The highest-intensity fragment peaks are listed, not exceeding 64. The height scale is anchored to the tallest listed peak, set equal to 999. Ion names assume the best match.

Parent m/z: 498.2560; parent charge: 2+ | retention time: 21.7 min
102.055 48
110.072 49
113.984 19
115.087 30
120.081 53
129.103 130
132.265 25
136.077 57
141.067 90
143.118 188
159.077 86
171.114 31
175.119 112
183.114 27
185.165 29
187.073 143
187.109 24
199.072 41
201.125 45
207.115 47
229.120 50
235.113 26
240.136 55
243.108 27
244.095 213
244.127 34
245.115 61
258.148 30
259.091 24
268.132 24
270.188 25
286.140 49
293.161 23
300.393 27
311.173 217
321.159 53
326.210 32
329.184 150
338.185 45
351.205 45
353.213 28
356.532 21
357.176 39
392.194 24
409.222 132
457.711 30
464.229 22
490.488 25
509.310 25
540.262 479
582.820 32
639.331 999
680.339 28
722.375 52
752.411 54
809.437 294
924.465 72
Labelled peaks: y5 (639.331) | y4 (540.262) | y7 (809.437) | b3 (244.095) | internal GI-CO (143.118) | a4 (329.184) | b2 (187.073) | y3 (409.222) | y1 (175.119) | a2 (159.077) | y8 (924.465) | imm. Y (136.077) | y6 (752.411) | y2-NH3 (321.159) | internal DGI (286.140) | y2 (338.185) | b4 (357.176) | internal GI (171.114) | y3-NH3 (392.194)
Top hit: ADGIVMAYR (confident, 99%)
Modified residues: none
Formula: C43H70N12O13S
Bond coverage: 8 of 8
Neutral mass: 994.497 Da
Specificity: one end was not made by the enzyme

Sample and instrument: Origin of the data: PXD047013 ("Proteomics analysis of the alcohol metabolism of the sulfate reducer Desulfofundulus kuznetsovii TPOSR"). The biological source of the sample is Desulfofundulus sp. TPOSR. The sample: strain: TPOSR (DSM 110707); genome: GCF_011393055.1; material: cells; time: mid-exponential phase. Peptides were produced with trypsin as the protease. Instrument used: Orbitrap Exploris 480. Fragmentation used: HCD.